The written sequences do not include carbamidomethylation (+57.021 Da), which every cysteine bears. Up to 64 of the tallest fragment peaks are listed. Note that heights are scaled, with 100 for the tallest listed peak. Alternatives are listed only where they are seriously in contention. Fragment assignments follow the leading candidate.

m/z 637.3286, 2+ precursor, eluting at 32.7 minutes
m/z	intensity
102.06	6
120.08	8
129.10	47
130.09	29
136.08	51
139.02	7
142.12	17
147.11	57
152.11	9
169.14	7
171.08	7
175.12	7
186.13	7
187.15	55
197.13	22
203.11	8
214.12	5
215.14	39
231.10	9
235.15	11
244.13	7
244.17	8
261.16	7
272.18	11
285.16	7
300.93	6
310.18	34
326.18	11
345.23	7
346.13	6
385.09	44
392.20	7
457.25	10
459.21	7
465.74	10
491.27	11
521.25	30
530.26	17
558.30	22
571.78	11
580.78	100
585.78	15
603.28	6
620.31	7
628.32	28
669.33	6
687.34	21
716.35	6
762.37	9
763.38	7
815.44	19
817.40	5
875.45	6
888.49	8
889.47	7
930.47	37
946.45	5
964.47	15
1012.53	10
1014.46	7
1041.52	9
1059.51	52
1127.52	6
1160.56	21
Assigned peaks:
mz,ion
147.11,y1
310.18,y2
457.25,y3
558.30,y4
687.34,y5
815.44,y6
930.47,y7
465.74,y7^2
1059.51,y8
530.26,y8^2
1160.56,y9
580.78,y9^2
215.14,b2
459.21,b4
716.35,b6
817.40,b7
964.47,b8
129.10,y1-H2O
130.09,y1-NH3
669.33,y5-H2O
521.25,y8-H2O^2
571.78,y9-H2O^2
197.13,b2-H2O
326.18,b3-H2O
946.45,b8-H2O
187.15,a2
628.32,p-H2O^2
203.11,internal-TE-CO
231.10,internal-TE
244.13,internal-DK
346.13,internal-TED
102.06,imm E
120.08,imm F
136.08,imm Y
Top candidate: LTEDKETFYK 99%
Mods: none
Formula: C58H88N12O20
Calculated mass: 1272.6238 Da
Mass error: +14.8 ppm
Matched intensity: 74%
Cleavages seen: 9 of 9
Organism: Carnobacterium maltaromaticum
Residues whose order the peaks leave open: none

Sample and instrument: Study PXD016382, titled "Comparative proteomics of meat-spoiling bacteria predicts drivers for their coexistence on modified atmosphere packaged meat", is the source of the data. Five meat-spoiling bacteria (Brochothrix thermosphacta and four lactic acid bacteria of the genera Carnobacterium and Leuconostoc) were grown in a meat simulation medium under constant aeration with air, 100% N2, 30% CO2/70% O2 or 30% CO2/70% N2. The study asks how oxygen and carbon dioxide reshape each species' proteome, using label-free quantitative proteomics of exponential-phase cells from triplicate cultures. The sample: material: bacterial cells; medium: meat simulation medium; time: exponential growth phase. Proteolysis was carried out with trypsin. Fragmentation was carried out by HCD, with Q Exactive HF-X as the instrument.